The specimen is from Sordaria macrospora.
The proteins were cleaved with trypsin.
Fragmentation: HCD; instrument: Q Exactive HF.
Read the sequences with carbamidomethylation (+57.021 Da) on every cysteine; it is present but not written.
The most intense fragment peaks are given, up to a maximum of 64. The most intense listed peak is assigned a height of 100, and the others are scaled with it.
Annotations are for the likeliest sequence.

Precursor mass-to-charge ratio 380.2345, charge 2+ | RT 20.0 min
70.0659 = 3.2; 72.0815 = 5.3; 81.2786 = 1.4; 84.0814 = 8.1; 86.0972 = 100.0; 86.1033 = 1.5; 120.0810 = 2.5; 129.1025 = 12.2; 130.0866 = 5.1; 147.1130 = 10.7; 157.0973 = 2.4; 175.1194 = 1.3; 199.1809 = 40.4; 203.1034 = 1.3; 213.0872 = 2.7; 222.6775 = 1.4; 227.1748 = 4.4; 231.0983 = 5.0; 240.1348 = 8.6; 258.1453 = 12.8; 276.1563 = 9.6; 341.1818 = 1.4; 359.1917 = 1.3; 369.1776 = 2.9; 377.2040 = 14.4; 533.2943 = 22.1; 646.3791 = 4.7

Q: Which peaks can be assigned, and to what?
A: y1 = 147.1130; y2 = 276.1563; y3 = 377.2040; y5 = 533.2943; y6 = 646.3791; b2 = 227.1748; y1-H2O = 129.1025; y1-NH3 = 130.0866; y2-H2O = 258.1453; y3-H2O = 359.1917; a2 = 199.1809; int. GV = 157.0973; int. TE-CO = 203.1034; int. TE-H2O = 213.0872; int. TE = 231.0983; immonium V = 72.0815; immonium K-NH3 = 84.0814; immonium L/I = 86.0972

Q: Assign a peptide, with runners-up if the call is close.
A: LLGVTEK [99%]

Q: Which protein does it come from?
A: Eukaryotic translation initiation factor 3 subunit I (TIF34, A0A8S9A240), residues 108 to 114.

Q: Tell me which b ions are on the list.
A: b2.

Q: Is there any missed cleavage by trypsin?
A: None were missed.

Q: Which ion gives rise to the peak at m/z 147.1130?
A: The peak at m/z 147.1130 belongs to y1, i.e. the last residue (K), charge 1+.